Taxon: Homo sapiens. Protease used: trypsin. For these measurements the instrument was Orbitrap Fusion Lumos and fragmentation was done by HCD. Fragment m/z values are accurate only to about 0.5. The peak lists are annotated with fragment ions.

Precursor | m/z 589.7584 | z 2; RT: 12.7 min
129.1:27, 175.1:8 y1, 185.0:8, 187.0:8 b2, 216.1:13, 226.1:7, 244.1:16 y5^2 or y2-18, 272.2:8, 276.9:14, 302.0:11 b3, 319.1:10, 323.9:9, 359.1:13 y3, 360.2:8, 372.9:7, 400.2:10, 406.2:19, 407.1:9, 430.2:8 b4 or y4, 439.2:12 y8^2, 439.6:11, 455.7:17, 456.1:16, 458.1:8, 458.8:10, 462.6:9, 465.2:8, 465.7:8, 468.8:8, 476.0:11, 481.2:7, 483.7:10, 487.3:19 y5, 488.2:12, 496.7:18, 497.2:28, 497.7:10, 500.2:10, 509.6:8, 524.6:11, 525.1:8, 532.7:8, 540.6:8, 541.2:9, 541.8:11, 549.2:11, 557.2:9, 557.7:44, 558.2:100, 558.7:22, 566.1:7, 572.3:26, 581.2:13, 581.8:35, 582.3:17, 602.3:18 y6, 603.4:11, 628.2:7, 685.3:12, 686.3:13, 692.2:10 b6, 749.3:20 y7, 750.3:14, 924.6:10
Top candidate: GEDKM(+15.99)DGAPSR
Probability correct: 99%
Modifications: oxidation on M5
Monoisotopic mass: 1177.5034 Da
Precursor error: -0.9 ppm
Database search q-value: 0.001
Source protein: Polypyrimidine tract-binding protein 2 (PTBP2, Q9UKA9)
Residues: 49-59
Precursor neutral mass: 1177.502 Da